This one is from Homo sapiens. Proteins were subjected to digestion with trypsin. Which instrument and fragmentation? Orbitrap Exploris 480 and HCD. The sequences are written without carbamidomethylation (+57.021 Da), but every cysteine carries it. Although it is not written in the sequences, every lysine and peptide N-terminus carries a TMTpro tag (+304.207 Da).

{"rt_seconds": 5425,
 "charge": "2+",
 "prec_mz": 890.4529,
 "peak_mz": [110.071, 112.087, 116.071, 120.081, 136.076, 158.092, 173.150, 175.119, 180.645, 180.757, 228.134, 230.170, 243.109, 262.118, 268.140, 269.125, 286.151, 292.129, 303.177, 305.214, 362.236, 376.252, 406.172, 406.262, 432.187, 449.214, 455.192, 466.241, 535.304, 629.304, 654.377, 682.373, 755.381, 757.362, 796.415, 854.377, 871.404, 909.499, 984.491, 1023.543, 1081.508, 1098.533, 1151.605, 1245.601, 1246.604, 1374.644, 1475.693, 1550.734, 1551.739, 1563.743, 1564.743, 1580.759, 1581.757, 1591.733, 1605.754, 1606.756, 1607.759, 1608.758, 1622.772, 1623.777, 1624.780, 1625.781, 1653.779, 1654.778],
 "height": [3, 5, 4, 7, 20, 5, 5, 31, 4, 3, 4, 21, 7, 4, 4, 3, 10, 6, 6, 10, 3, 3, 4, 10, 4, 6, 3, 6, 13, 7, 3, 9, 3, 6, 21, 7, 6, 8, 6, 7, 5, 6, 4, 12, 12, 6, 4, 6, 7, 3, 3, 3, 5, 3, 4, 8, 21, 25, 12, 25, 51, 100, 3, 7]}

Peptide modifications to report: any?
No modifications to list.

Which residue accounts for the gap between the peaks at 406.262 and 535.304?
Gap: 129.042 | Match: glutamate (E) | Residue mass: 129.043

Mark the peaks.
imm. R-NH3: 112.087
imm. F: 120.081
imm. Y: 136.076
y1-NH3: 158.092
y1: 175.119
y2-NH3: 286.151
y2: 303.177
tag ion: 305.214
int. NQY: 406.172
b1: 406.262
y3-NH3: 449.214
int. QYY: 455.192
y3: 466.241
b2: 535.304
y4: 629.304
a3: 654.377
b3: 682.373
y5: 757.362
b4: 796.415
y6-NH3: 854.377
y6: 871.404
b5: 909.499
y7: 984.491
b6: 1023.543
y8-NH3: 1081.508
y8: 1098.533
b7: 1151.605
y9: 1245.601
y9 13C: 1246.604
y10: 1374.644

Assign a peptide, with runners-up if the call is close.
TEFNLNQYYQR, 99%